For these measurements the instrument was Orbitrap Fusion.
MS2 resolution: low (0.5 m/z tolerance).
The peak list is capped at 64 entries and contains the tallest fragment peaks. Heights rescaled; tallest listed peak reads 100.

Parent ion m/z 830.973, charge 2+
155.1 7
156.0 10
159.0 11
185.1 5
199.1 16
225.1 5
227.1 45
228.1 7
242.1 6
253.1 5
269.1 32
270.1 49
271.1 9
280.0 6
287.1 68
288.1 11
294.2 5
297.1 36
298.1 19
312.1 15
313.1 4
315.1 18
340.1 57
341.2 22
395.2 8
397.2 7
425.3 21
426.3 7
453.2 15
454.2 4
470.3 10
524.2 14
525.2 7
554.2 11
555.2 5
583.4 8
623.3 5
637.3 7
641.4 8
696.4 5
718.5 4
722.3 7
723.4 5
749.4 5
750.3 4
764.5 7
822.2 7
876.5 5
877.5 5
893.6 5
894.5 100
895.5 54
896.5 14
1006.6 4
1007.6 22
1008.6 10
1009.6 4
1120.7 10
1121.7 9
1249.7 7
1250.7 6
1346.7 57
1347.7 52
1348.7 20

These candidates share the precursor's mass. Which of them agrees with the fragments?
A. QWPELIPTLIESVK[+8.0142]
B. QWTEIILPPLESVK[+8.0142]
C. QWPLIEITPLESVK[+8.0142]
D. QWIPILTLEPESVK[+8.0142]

Answer A: QWPELIPTLIESVK[+8.0142]. Matched b and y fragment ions: 11 for A, 7 for B, 9 for C and 7 for D.

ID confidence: 0.99
Ion assignments:
155.1	y1
159.0	imm W
287.1	a2
297.1	b2-H2O
315.1	b2
341.2	y3
395.2	b3-NH3
453.2	y4-NH3
454.2	y4-NH3 M+1
470.3	y4
524.2	b4-NH3
583.4	y5
637.3	b5-NH3
696.4	y6
749.4	b6-H2O
876.5	y8-H2O
877.5	y8-NH3
894.5	y8
895.5	y8 M+1
1007.6	y9
1008.6	y9 M+1
1120.7	y10
1121.7	y10 M+1
1249.7	y11
1250.7	y11 M+1
1346.7	y12
1347.7	y12 M+1